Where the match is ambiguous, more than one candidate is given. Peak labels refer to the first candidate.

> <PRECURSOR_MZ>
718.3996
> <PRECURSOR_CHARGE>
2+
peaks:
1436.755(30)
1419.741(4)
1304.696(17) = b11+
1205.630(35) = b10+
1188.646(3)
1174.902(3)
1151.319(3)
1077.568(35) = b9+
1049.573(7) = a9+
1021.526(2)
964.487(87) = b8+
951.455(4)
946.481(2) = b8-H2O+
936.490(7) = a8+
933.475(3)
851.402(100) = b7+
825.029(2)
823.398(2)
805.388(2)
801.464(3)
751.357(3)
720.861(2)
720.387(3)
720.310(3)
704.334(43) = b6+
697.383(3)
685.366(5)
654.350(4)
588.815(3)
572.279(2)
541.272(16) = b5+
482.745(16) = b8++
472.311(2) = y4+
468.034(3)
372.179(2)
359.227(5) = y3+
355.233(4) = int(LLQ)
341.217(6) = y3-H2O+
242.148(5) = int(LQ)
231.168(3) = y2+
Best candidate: RTAPDYFLLQVL
Conf.: 0.99
Not ruled out: none in contention
Molecular formula: C68H106N16O18 | Monoisotopic mass: 1434.7871 Da | Matched intensity: 81% | Cleavages seen: 7 of 11 | From protein: SUMO-activating enzyme subunit 1 (Sae1, Q9R1T2) | Position in protein: 239-250 | Organism: Mus musculus | Measured neutral mass: 1434.785 Da | Cleavage: one end was not made by the enzyme

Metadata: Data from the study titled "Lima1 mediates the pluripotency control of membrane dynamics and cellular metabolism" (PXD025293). The sample was sourced from Mus musculus. Proteins were proteolysed with trypsin. Mass spectrometer: timsTOF Pro. Multiply charged fragments may be listed at their singly charged m/z, since the data were charge-deconvoluted.